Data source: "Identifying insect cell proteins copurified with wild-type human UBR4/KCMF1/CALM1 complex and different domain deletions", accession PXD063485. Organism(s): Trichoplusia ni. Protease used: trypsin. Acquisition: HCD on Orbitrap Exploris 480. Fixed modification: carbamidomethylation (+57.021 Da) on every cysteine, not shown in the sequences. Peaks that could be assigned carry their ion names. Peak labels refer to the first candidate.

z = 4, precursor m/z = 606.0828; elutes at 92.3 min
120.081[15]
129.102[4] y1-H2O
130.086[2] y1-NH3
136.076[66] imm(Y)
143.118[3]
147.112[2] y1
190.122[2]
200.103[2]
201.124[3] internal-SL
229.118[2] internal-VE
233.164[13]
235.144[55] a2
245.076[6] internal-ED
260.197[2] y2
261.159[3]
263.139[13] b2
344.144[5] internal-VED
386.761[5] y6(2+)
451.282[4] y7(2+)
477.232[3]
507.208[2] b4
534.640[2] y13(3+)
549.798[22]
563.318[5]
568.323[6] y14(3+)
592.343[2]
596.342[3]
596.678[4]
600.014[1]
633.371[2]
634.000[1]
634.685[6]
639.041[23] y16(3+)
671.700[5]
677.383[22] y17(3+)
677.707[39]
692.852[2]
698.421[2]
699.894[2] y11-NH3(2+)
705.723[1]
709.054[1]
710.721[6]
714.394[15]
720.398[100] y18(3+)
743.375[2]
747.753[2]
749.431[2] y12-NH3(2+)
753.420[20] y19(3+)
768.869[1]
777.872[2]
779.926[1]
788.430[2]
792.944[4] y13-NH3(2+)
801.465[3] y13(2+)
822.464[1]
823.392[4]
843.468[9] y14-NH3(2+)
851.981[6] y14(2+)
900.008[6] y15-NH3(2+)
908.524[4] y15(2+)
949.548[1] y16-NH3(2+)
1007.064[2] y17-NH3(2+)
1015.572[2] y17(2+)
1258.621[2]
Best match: YVEDVLTSVQRTEESLRRLK (99%)
PTMs: none | Calculated monoisotopic mass: 2420.3023 Da | Precursor mass error: -0.1 ppm | Share of listed intensity explained: 68% | Cleavages seen: 11 of 19 | From protein: Conserved oligomeric Golgi complex subunit 2 (LOC113498660, A0A7E5W2Q7) | Observed mass: 2420.302 Da | Order taken from the database: S8-E13, S15-R18